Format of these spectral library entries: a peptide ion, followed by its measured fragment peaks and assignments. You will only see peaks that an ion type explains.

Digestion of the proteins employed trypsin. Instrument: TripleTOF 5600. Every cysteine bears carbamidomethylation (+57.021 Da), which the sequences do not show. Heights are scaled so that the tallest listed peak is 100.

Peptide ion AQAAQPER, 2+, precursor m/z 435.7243
{671.344, 100.0} = y6
{870.440, 94.1} = p
{401.207, 85.5} = y3
{600.320, 78.9} = y5
{200.104, 72.4} = b2
{782.374, 65.8} = y7-NH3
{271.144, 59.2} = b3
{529.273, 52.6} = y4
{183.077, 46.0} = b2-NH3
{175.119, 41.2} = y1
{384.197, 39.6} = y3-NH3
{227.102, 33.1} = int. PE
{199.109, 32.9} = int. PE-CO
{427.207, 26.4} = p-NH3^2+
{254.110, 26.3} = b3-NH3
{383.205, 21.5} = y3-H2O
{512.249, 19.7} = y4-NH3
{304.155, 13.2} = y2
{355.156, 13.2} = int. QPE
{399.197, 13.2} = int. QAAQ
{654.323, 13.2} = y6-NH3
Est. probability: 99%

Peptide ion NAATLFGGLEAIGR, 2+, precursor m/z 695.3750
{1389.747, 100.0} = p
{772.432, 91.4} = y8
{919.496, 68.1} = y9
{1133.629, 41.7} = y11
{1032.574, 35.2} = y10
{340.163, 30.3} = b4-H2O
{1204.666, 23.3} = y12
{232.137, 19.9} = y2
{453.249, 19.9} = b5-H2O
{416.255, 18.9} = y4
{257.125, 16.8} = b3
{618.320, 16.8} = b6
{358.177, 15.0} = b4
{715.413, 13.5} = y7
{228.134, 10.9} = int. GGL
{120.080, 10.0} = imm(F)
{471.253, 8.3} = b5
{1158.603, 8.3} = b12
{528.283, 7.1} = y5-NH3
{845.470, 7.1} = b9
{375.198, 6.7} = int. LFGG
Est. probability: 99%

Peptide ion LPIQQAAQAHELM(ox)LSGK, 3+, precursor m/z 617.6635
{580.304, 100.0} = y16^3+ iso1
{1640.832, 99.3} = y15
{183.144, 67.1} = a2
{211.141, 62.4} = b2
{1399.686, 52.9} = y13
{579.961, 52.0} = y16^3+
{930.467, 52.0} = y8
{793.412, 51.6} = y7
{729.419, 47.9} = y7-CH4SO
{755.884, 46.9} = y14-NH3^2+
{291.169, 41.7} = y3
{467.262, 41.4} = int. PIQQ
{600.362, 41.2} = y6-CH4SO
{596.336, 40.9} = p-CH4SO^3+
{487.282, 38.8} = y5-CH4SO
{1382.672, 38.8} = y13-NH3
{596.662, 36.6} = p-CH4SO^3+ iso1
{324.225, 36.1} = b3
{664.364, 36.1} = y6
{636.333, 30.9} = y12^2+
{937.501, 30.9} = y9-CH4SO
{1001.500, 27.2} = y9
{204.133, 26.3} = y2
{339.199, 26.3} = int. PIQ
{869.468, 26.0} = y16^2+
{110.068, 25.8} = imm(H)
{271.138, 25.8} = int. QAA
{452.282, 25.8} = b4
{538.295, 25.8} = int. PIQQA
{651.375, 25.8} = b6
{764.388, 25.8} = y14^2+
{1058.572, 25.8} = b10
{1187.612, 25.8} = b11
{1207.639, 23.4} = y12-CH4SO
{1429.705, 22.1} = b13-H2O
{850.481, 22.0} = b8
Est. probability: 99%

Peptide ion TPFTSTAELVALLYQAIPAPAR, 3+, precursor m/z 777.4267
{511.301, 100.0} = y5
{1706.902, 41.4} = b16
{624.373, 33.4} = y6
{1344.736, 31.9} = b13
{695.413, 29.0} = y7
{986.533, 23.2} = y9
{1047.534, 17.4} = b10
{1507.804, 17.4} = b14
{1099.589, 15.3} = y10
{1231.635, 14.5} = b12
{823.488, 12.8} = y8
{835.383, 11.6} = b8
{948.470, 11.6} = b9
{706.338, 9.5} = b7
{256.156, 8.7} = y5^2+
{326.176, 8.7} = y3-NH3
{292.131, 8.7} = int. YQ
{343.207, 8.7} = y3
Est. probability: 99%

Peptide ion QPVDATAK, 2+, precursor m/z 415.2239
{505.263, 100.0} = y5
{604.334, 99.4} = y6
{422.205, 82.1} = b4-H2O
{301.190, 75.2} = y3-H2O
{129.104, 70.0} = y1-H2O
{147.111, 70.0} = y1
{208.110, 59.0} = b2-H2O
{594.285, 57.9} = b6-H2O
{390.235, 54.2} = y4
{209.092, 52.6} = b2-NH3
{493.235, 52.2} = b5-H2O
{218.149, 34.7} = y2
{423.188, 28.9} = b4-NH3
{130.086, 23.1} = y1-NH3
{319.203, 23.1} = y3
{372.214, 23.1} = y4-H2O
{665.315, 17.3} = b7-H2O
{701.383, 11.7} = y7
{586.306, 11.6} = y6-H2O
{683.332, 11.6} = b7
{494.224, 9.1} = b5-NH3
Est. probability: 99%

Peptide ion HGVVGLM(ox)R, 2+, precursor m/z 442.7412
{884.476, 100.0} = p
{110.072, 55.8} = imm(H)
{195.090, 24.5} = b2
{683.410, 20.7} = y7-CH4SO
{527.322, 20.7} = y5-CH4SO
{626.399, 18.8} = y6-CH4SO
{276.148, 17.0} = b3-H2O
{747.424, 16.4} = y7
{393.221, 9.9} = b4
{313.189, 8.9} = int. GVVG
{591.328, 8.9} = y5
{175.118, 8.0} = y1
{690.386, 7.4} = y6
{294.153, 7.1} = b3
{167.092, 7.1} = a2
{492.253, 6.2} = y4
{266.161, 5.4} = a3
{256.166, 4.4} = int. GVV
{365.224, 3.5} = a4
{563.330, 3.5} = b6
Est. probability: 99%